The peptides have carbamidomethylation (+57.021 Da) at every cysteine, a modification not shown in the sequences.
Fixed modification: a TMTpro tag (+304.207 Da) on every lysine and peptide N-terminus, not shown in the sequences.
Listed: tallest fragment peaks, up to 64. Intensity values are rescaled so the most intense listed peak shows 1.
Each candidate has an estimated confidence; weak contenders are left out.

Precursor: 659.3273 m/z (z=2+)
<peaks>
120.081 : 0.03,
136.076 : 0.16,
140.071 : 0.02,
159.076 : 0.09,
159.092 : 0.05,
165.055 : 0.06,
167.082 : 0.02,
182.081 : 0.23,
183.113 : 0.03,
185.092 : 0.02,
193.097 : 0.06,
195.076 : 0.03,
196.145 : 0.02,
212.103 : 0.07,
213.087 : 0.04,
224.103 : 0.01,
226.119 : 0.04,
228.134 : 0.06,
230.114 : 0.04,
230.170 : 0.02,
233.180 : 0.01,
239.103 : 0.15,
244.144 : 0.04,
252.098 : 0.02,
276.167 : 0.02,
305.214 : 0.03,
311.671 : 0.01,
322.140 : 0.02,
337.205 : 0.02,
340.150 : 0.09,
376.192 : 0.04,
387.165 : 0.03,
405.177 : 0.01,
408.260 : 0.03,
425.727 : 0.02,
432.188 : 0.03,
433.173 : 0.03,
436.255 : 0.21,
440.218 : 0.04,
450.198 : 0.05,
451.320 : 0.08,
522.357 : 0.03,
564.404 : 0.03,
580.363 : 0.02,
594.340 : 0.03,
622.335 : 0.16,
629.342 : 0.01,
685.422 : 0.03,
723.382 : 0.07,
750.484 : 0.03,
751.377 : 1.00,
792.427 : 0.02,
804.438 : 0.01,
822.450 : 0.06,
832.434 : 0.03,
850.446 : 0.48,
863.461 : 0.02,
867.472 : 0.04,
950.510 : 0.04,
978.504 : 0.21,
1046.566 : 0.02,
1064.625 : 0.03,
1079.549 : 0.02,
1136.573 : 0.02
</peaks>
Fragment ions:
| m/z | ion |
|---|---|
| 136.08 | immonium Y |
| 159.08 | internal-TG |
| 159.09 | immonium W |
| 182.08 | y1 |
| 212.10 | internal-QT-H2O |
| 228.13 | internal-VQ |
| 230.11 | internal-QT |
| 239.10 | y2 |
| 305.21 | intact tag |
| 322.14 | y3-H2O |
| 340.15 | y3 |
| 408.26 | a1 |
| 436.26 | b1 |
| 450.20 | y4-H2O |
| 594.34 | a2 |
| 622.34 | b2 |
| 723.38 | a3 |
| 751.38 | b3 |
| 822.45 | a4 |
| 832.43 | b4-H2O |
| 850.45 | b4 |
| 950.51 | a5 |
| 978.50 | b5 |
| 1079.55 | b6 |
| 1136.57 | b7 |
Likeliest peptide: MWEVQTGY (0.99)
Mods: only the fixed ones
Monoisotopic mass: 1316.6396 Da
Precursor mass error: +0.4 ppm
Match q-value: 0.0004
Protein: Platelet-activating factor acetylhydrolase IB subunit beta (Pafah1b1, P63005)
Precursor neutral mass: 1316.640 Da
Cleavage: one end was not made by the enzyme

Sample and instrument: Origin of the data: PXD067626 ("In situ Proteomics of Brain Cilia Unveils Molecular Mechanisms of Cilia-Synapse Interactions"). The analysed material came from Mus musculus. Conditions of this sample: extract: streptavidin-enriched biotinylated proteins; fraction: fraction 6. Enzyme: trypsin. Peptide fragmentation: HCD.